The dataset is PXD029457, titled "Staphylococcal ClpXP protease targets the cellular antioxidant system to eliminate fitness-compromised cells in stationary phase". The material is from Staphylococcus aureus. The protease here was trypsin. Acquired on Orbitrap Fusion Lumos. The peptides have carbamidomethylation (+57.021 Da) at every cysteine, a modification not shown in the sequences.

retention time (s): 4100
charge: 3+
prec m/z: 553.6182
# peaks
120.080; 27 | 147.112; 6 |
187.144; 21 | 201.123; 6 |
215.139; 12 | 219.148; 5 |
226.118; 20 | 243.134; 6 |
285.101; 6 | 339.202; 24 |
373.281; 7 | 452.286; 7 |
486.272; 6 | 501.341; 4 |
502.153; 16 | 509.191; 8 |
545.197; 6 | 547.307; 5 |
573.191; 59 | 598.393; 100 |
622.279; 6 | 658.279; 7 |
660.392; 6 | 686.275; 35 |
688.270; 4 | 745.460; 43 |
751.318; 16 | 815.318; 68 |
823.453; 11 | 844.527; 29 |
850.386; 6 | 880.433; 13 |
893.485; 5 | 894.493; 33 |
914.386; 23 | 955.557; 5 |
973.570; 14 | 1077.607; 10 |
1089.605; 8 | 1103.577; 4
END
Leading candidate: HM(ox)CGALEVFPQIIK
Estimated confidence: 99%
Modified residues: oxidation on M2
Chemical formula: C74H119N19O20S2
Explained intensity: 84%
Bonds covered: 10 of 13
From protein: Molybdopterin molybdenumtransferase (moeA, P65407)
Species: Staphylococcus aureus
Neutral mass: 1657.833 Da
Peaks accounted for:
- 147.11: y1
- 373.28: y3
- 187.14: y3^2
- 501.34: y4
- 598.39: y5
- 745.46: y6
- 844.53: y7
- 973.57: y8
- 285.10: b2
- 502.15: b4
- 573.19: b5
- 686.28: b6
- 815.32: b7
- 914.39: b8
- 955.56: y8-H2O
- 509.19: b5-CH4SO
- 622.28: b6-CH4SO
- 751.32: b7-CH4SO
- 850.39: b8-CH4SO
- 545.20: a5
- 658.28: a6
- 215.14: internal-LE-CO
- 226.12: internal-PQ
- 243.13: internal-LE
- 339.20: internal-PQI
- 452.29: internal-PQII
- 486.27: internal-FPQI
- 120.08: Imm-F